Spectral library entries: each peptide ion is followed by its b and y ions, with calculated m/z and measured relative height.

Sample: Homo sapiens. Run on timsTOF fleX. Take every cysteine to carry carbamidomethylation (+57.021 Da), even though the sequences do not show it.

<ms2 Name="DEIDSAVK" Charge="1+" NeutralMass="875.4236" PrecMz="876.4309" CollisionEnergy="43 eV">
<mz_array>730.325 632.361 631.257 560.220 404.250 245.077</mz_array>
<intensity_array>29 15 57 7 100 18</intensity_array>
<annotation>"b7" "y6" "b6" "b5" "y4" "b2"</annotation>
</ms2>

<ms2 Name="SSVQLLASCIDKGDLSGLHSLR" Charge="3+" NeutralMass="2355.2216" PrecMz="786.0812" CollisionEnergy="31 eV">
<mz_array>1091.586 1091.562 1054.564 978.023 922.975 921.481 882.516 864.939 829.420 786.436 785.904 699.404 628.366 441.761 402.198</mz_array>
<intensity_array>72 67 33 68 48 58 19 78 80 100 60 60 83 71 42</intensity_array>
<annotation>"y20++" "b21++" "y10" "y18++" "b18++" "y17++" "y8" "y16++" "y15++" "b8" "y14++" "b7" "b6" "y8++" "b4"</annotation>
</ms2>

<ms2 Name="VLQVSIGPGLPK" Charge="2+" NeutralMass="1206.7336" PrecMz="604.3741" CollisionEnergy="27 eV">
<mz_array>1108.672 995.588 964.583 867.530 851.499 768.461 697.424 681.429 568.345 511.324 440.287 357.250 341.218 244.166</mz_array>
<intensity_array>33 86 14 42 22 69 13 30 90 61 40 19 100 37</intensity_array>
<annotation>"y11" "y10" "b10" "y9" "b9" "y8" "b7" "y7" "y6" "y5" "b4" "y3" "b3" "y2"</annotation>
</ms2>

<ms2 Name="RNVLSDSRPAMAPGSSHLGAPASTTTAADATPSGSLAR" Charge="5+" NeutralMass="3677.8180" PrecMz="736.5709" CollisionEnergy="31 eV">
<mz_array>1318.660 1045.527 974.490 938.976 859.463 788.426 687.378 685.363 649.835 590.326 523.267 503.294 464.752 344.193</mz_array>
<intensity_array>29 26 22 43 32 34 100 6 43 52 80 41 70 77</intensity_array>
<annotation>"y14" "y11" "y10" "b18++" "y9" "y8" "y7" "b6" "b12++" "y6" "y11++" "y5" "b8++" "y7++"</annotation>
</ms2>

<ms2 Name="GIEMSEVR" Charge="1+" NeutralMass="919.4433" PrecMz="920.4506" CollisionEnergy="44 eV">
<mz_array>750.345 746.339 621.302 490.262 431.196</mz_array>
<intensity_array>32 44 81 100 66</intensity_array>
<annotation>"y6" "b7" "y5" "y4" "b4"</annotation>
</ms2>

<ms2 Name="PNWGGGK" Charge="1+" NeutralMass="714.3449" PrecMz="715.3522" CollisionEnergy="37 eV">
<mz_array>618.299 569.247 512.225 504.257 455.204 398.182 318.177 261.156</mz_array>
<intensity_array>47 56 49 42 26 100 25 91</intensity_array>
<annotation>"y6" "b6" "b5" "y5" "b4" "b3" "y4" "y3"</annotation>
</ms2>

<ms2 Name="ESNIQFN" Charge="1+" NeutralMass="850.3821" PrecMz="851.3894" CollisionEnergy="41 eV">
<mz_array>719.336 572.267 444.209 408.188 331.125 280.129</mz_array>
<intensity_array>36 43 40 47 100 60</intensity_array>
<annotation>"b6" "b5" "b4" "y3" "b3" "y2"</annotation>
</ms2>

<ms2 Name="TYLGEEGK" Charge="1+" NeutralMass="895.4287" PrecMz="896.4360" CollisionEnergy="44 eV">
<mz_array>795.388 750.330 632.325 519.241 462.219 378.202 265.118</mz_array>
<intensity_array>39 100 58 42 41 71 70</intensity_array>
<annotation>"y7" "b7" "y6" "y5" "y4" "b3" "b2"</annotation>
</ms2>

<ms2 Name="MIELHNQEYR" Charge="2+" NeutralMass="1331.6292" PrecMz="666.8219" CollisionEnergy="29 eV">
<mz_array>1088.512 959.469 846.385 709.326 624.317 595.283 467.225 374.174 338.182</mz_array>
<intensity_array>8 59 53 38 47 47 100 65 49</intensity_array>
<annotation>"y8" "y7" "y6" "y5" "b5" "y4" "y3" "b3" "y2"</annotation>
</ms2>